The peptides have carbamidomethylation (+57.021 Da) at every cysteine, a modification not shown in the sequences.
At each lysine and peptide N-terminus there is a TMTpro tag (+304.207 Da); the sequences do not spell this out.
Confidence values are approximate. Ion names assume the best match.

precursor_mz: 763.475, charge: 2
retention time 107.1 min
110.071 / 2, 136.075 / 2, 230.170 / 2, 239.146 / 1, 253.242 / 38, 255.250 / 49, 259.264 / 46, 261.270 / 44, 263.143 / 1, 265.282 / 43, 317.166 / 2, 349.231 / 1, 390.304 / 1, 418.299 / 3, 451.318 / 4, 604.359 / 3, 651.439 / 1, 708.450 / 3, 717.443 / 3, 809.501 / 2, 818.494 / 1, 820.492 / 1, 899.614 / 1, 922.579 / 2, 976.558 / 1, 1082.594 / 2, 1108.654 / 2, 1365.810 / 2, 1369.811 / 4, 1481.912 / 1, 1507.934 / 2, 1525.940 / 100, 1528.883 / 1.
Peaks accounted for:
* 451.318 = y1 +K
* 651.439 = y3 +TV
* 708.450 = y4 +G
* 809.501 = y5 +T
* 922.579 = y6 +L
* 1108.654 = y8 +GE
* 418.299 = b1 +L
* 604.359 = b3 +GE
* 717.443 = b4 +L
* 818.494 = b5 +T
* 976.558 = b7 +GT
* 390.304 = a1
* 1525.940 = precursor
Candidate: LGELTGTVK
ID confidence: 90%
Modifications: only the fixed ones
Monoisotopic mass: 1524.9372 Da
Bonds covered: 7 of 8
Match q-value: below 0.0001
Order not fixed by the main ion series: G2-E3

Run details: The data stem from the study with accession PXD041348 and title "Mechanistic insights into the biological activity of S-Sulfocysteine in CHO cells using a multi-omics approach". Sample origin: Cricetulus griseus. Recorded for this sample: run type: fraction series; strain: CHO-K1 GS; material: cells; extract: tryptic peptides, high pH reversed-phase fraction; fraction: fraction 3. Enzymatic digestion was performed using trypsin. Spectra were acquired on timsTOF Pro.